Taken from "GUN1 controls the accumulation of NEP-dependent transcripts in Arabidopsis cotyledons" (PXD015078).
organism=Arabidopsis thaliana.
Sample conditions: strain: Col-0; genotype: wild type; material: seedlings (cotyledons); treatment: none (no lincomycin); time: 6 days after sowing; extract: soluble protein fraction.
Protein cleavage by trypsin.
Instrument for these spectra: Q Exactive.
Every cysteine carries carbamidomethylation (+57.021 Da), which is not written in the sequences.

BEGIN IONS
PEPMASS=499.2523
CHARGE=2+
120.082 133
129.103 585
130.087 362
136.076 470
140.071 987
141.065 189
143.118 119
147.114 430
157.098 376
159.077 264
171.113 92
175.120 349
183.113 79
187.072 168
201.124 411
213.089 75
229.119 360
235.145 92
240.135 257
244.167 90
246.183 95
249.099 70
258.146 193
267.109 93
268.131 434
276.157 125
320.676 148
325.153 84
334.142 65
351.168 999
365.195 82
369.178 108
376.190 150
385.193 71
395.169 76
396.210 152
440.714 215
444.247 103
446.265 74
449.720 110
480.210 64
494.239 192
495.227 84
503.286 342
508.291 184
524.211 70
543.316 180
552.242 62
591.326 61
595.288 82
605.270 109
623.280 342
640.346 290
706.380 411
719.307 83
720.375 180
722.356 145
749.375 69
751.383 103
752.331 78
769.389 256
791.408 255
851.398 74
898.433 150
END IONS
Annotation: 147.114 is y1; 276.157 is y2; 446.265 is y4; 503.286 is y5; 640.346 is y6; 320.676 is y6²⁺; 769.389 is y7; 385.193 is y7²⁺; 898.433 is y8; 449.720 is y8²⁺; 229.119 is b2; 495.227 is b4; 552.242 is b5; 623.280 is b6; 722.356 is b7; 851.398 is b8; 129.103 is y1-H2O; 130.087 is y1-NH3; 258.146 is y2-H2O; 751.383 is y7-H2O; 376.190 is y7-H2O²⁺; 440.714 is y8-H2O²⁺; 605.270 is b6-H2O; 201.124 is a2; 595.288 is a6; 365.195 is int HGAV; 395.169 is int EHGA
Top candidate: VEEHGAVEK
Confidence in the match: 0.99
PTMs: none | Formula: C42H68N12O16 | Theoretical neutral mass: 996.4876 Da | Explained intensity: 41% | Bond coverage: 8 of 8 | Neutral mass: 996.490 Da | Peptide ends: one end was not made by the enzyme